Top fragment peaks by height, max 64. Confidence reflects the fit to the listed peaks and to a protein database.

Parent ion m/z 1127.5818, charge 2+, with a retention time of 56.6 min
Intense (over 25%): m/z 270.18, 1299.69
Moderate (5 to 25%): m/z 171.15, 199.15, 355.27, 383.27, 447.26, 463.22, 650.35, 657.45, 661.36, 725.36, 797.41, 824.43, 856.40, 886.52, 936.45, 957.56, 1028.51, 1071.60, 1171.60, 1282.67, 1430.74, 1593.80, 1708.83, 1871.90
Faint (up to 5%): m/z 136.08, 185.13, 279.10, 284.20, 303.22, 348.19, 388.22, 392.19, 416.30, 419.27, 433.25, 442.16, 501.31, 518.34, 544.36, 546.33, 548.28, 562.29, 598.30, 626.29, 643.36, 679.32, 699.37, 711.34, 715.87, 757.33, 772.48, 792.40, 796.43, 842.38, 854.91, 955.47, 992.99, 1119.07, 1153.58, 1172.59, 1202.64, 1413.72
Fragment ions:
y2	303.22
y3	416.30
y4	544.36
y5	657.45
y6	772.48
y7	886.52
y8	957.56
y9	1071.60
y10	1202.64
y11	1299.69
y11(2+)	650.35
y12	1430.74
y12(2+)	715.87
y13	1593.80
y13(2+)	797.41
y14	1708.83
y14(2+)	854.91
y15	1871.90
y15(2+)	936.45
y16(2+)	992.99
y17(2+)	1028.51
b2	199.15
b3	270.18
b4	383.27
b5	546.33
b6	661.36
b7	824.43
b8	955.47
y11-17	1282.67
y12-17	1413.72
b6-18	643.36
a2	171.15
a4	355.27
a5	518.34
a7	796.43
precursor-17(2+)	1119.07
internal AL	185.13
internal YD	279.10
internal VAL	284.20
internal ALY	348.19
internal LYD	392.19
internal YDY	442.16
internal VALY	447.26
internal ALYD	463.22
Y immonium	136.08
Top candidate: VVALYDYMPMNANDLQLRK (prob. 0.99)
Molecular formula: C100H160N26O29S2
Precursor error: +9.1 ppm
Matched intensity: 86%
Backbone bonds with an ion: 16 of 18

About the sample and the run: The material is from Homo sapiens. The digestion used trypsin. Precursors were fragmented using HCD.